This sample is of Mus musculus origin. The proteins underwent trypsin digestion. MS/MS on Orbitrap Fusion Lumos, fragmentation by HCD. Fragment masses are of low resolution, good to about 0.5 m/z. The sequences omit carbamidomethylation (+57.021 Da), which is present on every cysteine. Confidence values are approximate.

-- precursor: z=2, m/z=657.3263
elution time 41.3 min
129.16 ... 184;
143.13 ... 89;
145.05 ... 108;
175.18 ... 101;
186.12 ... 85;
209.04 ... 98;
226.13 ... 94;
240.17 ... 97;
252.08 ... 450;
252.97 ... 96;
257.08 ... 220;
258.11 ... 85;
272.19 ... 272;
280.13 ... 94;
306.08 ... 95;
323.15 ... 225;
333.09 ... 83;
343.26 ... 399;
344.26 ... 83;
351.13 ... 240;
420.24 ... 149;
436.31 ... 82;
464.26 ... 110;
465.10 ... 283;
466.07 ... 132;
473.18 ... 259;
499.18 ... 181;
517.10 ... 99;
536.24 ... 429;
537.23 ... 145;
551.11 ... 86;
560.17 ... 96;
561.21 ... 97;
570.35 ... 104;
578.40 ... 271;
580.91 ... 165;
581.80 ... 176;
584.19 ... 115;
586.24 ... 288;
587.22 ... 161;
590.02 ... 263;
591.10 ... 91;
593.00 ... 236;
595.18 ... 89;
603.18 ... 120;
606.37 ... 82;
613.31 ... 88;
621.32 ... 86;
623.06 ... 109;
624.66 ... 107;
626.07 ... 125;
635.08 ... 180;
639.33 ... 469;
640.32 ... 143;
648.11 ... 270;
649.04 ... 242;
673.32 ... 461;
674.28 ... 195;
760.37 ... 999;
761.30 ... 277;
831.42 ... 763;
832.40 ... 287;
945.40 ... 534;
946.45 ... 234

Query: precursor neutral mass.
Take the m/z, subtract 1.00728, multiply what remains by 2, and you get 1312.638 Da.

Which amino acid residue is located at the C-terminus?
Residue: arginine (R).

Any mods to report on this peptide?
No modification to report.

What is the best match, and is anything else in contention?
- EPAANASSSGVAPR (prob. 0.99)

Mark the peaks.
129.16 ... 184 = unassigned;
143.13 ... 89 = unassigned;
145.05 ... 108 = unassigned;
175.18 ... 101 = y1;
186.12 ... 85 = unassigned;
209.04 ... 98 = b2-H2O;
226.13 ... 94 = unassigned;
240.17 ... 97 = unassigned;
252.08 ... 450 = unassigned;
252.97 ... 96 = unassigned;
257.08 ... 220 = unassigned;
258.11 ... 85 = unassigned;
272.19 ... 272 = y2;
280.13 ... 94 = b3-H2O;
306.08 ... 95 = unassigned;
323.15 ... 225 = unassigned;
333.09 ... 83 = unassigned;
343.26 ... 399 = y3;
344.26 ... 83 = unassigned;
351.13 ... 240 = b4-H2O;
420.24 ... 149 = unassigned;
436.31 ... 82 = unassigned;
464.26 ... 110 = unassigned;
465.10 ... 283 = b5-H2O;
466.07 ... 132 = unassigned;
473.18 ... 259 = y10^2;
499.18 ... 181 = y5;
517.10 ... 99 = unassigned;
536.24 ... 429 = b6-H2O;
537.23 ... 145 = unassigned;
551.11 ... 86 = unassigned;
560.17 ... 96 = unassigned;
561.21 ... 97 = unassigned;
570.35 ... 104 = unassigned;
578.40 ... 271 = unassigned;
580.91 ... 165 = unassigned;
581.80 ... 176 = unassigned;
584.19 ... 115 = unassigned;
586.24 ... 288 = y6;
587.22 ... 161 = unassigned;
590.02 ... 263 = unassigned;
591.10 ... 91 = unassigned;
593.00 ... 236 = y13^2;
595.18 ... 89 = unassigned;
603.18 ... 120 = unassigned;
606.37 ... 82 = unassigned;
613.31 ... 88 = unassigned;
621.32 ... 86 = unassigned;
623.06 ... 109 = unassigned;
624.66 ... 107 = unassigned;
626.07 ... 125 = unassigned;
635.08 ... 180 = unassigned;
639.33 ... 469 = unassigned;
640.32 ... 143 = unassigned;
648.11 ... 270 = unassigned;
649.04 ... 242 = unassigned;
673.32 ... 461 = y7;
674.28 ... 195 = y7 isotope;
760.37 ... 999 = y8;
761.30 ... 277 = y8 isotope;
831.42 ... 763 = y9;
832.40 ... 287 = y9 isotope;
945.40 ... 534 = y10;
946.45 ... 234 = y10 isotope